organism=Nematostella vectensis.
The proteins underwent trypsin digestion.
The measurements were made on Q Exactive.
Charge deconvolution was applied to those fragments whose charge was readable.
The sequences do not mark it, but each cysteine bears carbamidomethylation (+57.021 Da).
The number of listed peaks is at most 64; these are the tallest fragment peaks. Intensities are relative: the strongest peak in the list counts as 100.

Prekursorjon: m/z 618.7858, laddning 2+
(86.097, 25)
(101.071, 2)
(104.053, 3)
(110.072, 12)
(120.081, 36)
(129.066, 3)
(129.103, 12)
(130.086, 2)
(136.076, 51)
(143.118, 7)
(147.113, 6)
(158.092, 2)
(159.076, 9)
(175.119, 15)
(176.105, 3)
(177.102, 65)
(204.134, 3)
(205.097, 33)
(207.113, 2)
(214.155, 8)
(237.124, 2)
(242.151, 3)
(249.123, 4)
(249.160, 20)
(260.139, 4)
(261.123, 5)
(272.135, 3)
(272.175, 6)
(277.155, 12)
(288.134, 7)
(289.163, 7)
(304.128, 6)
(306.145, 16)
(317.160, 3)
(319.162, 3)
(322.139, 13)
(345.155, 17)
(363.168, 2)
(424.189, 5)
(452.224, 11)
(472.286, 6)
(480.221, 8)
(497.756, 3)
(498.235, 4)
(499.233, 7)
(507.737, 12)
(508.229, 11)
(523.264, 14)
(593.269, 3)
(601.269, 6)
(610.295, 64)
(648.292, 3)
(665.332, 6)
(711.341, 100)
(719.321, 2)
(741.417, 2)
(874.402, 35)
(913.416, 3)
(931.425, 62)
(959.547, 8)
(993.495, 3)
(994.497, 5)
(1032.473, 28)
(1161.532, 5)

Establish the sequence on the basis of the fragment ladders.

Neutral precursor mass: 1235.557 Da, from m/z 618.7858 at charge 2+.

Beginning at water plus a proton (19.018), read the y ions from the C-terminus:
y1 175.119: +156.101 = R
y2 289.163: +114.044 = N
y3 452.224: +163.061 = Y
y4 523.264: +71.040 = A
y5 610.295: +87.031 = S
y6 711.341: +101.046 = T
y7 874.402: +163.061 = Y
y8 931.425: +57.023 = G
y9 1032.473: +101.048 = T
How far from the last y ion to MH+? 204.09 = possibly F + G (order not shown)

b fragments, read from the N-terminus, starting with one proton (1.007):
b2 205.097: +204.090 = possibly F + G (order not shown)
b3 306.145: +101.048 = T
b4 363.168: +57.023 = G

The steps fix [204.090]TGYTSAYNR, where a mass stands for residues that they leave open.

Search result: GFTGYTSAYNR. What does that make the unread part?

Gap 204.090 -> GF (204.090)
Calculated mass 1235.557 Da; observed 1235.557 Da.

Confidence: 99%
Assigned peaks:
| m/z | ion |
|---|---|
| 711.341 | y6 |
| 177.102 | a2 |
| 610.295 | y5 |
| 931.425 | y8 |
| 136.076 | Imm-Y |
| 120.081 | Imm-F |
| 874.402 | y7 |
| 205.097 | b2 |
| 1032.473 | y9 |
| 345.155 | b4-H2O |
| 306.145 | b3 |
| 175.119 | y1 |
| 523.264 | y4 |
| 322.139 | int(TGY) |
| 507.737 | y9-H2O++ |
| 452.224 | y3 |
| 159.076 | int(TG) |
| 288.134 | b3-H2O |
| 289.163 | y2 |
| 304.128 | int(TGY-H2O) |
| 1161.532 | y10-H2O |
| 249.123 | int(FT) |
| 272.135 | y2-NH3 |
| 593.269 | y5-NH3 |
| 913.416 | y8-H2O |
| 158.092 | y1-NH3 |
| 363.168 | b4 |